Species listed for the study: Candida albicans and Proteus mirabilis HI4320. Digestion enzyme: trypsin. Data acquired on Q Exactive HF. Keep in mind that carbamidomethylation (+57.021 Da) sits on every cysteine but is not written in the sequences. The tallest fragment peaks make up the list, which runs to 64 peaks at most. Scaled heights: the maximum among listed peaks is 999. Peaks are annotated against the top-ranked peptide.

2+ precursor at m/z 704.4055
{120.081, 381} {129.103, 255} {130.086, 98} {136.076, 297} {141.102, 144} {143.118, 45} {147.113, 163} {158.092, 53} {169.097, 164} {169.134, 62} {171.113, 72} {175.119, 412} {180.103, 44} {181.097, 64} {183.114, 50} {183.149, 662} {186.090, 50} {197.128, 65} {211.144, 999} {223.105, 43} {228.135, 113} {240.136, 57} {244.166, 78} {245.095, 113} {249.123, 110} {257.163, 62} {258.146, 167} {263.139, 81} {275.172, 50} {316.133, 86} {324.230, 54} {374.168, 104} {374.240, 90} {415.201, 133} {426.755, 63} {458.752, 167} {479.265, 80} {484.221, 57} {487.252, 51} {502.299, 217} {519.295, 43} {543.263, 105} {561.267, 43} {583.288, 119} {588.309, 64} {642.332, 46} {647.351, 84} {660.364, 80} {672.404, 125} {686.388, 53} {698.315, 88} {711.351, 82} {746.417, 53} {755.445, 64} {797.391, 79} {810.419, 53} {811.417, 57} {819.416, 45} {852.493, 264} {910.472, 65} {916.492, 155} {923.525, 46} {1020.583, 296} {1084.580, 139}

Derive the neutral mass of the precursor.
With 1.00728 as the proton mass, (m/z − 1.00728) × 2 = 1406.796 Da.

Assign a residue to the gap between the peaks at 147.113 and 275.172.
The gap equals 128.059 and corresponds to glutamine (Q), which has a residue mass of 128.059.

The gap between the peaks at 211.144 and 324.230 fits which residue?
Observed difference: 113.086. Matching residue: leucine or isoleucine (L/I). Residue mass: 113.084.

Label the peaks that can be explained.
m/z 147.11: y1+ +K
m/z 275.17: y2+ +Q
m/z 374.24: y3+ +V
m/z 502.30: y5+ +GA
m/z 672.40: y7+ +AV
m/z 916.49: y9+ +PM[Oxidation]
m/z 458.75: y9++
m/z 1084.58: y11+ +PA
m/z 211.14: b2+ +LP
m/z 324.23: b3+ +I
m/z 129.10: y1-H2O+
m/z 130.09: y1-NH3+
m/z 257.16: y2-H2O+
m/z 258.15: y2-NH3+
m/z 755.45: y8-CH4SO+
m/z 852.49: y9-CH4SO+
m/z 426.76: y9-CH4SO++
m/z 1020.58: y11-CH4SO+
m/z 183.15: a2+
m/z 228.14: int. AVG
m/z 316.13: int. APM[Oxidation]
m/z 415.20: int. PM[Oxidation]AV
m/z 484.22: int. PAPM[Oxidation]A
m/z 543.26: int. PM[Oxidation]AVGA
m/z 583.29: int. PAPM[Oxidation]AV

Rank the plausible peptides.
LPIPAPM[Oxidation]AVGAVQK (99%)

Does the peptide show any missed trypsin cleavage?
None.

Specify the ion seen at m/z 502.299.
The peak at m/z 502.299 belongs to y5+, i.e. the last 5 residues (GAVQK), charge 1+.